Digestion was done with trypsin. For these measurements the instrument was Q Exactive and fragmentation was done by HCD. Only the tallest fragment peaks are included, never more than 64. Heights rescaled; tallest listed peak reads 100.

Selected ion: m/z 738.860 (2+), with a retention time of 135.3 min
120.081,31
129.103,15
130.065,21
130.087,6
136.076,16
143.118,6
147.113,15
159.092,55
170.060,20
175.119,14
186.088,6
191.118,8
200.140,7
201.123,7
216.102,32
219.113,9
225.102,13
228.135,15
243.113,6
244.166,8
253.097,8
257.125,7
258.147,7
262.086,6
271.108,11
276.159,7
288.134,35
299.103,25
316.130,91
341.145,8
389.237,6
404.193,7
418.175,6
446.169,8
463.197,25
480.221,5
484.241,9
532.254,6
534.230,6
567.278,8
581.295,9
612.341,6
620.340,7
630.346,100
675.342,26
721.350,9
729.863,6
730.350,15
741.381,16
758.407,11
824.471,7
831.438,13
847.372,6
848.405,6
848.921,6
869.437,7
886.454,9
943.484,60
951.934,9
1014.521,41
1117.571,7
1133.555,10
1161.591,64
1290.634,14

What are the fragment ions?
ion	m/z
F immonium	120.081
y1-H2O	129.103
y1-NH3	130.087
y1	147.113
W immonium	159.092
int GQ	186.088
int FA-CO	191.118
int SL	201.123
int FA	219.113
int QQ	257.125
y2-H2O	258.147
y2	276.159
a2	288.134
b2	316.130
y3	389.237
int FAGQ	404.193
b3	463.197
int PGSLE	484.241
b4	534.230
y11(2+)	581.295
y6-H2O	612.341
y6	630.346
parent-NH3(2+)	730.350
y7-NH3	741.381
y7	758.407
b7	847.372
y8-NH3	869.437
y9	943.484
y10	1014.521
y11	1161.591
y12	1290.634

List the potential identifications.
WEFAGQQPGSLEK (prob. 0.99)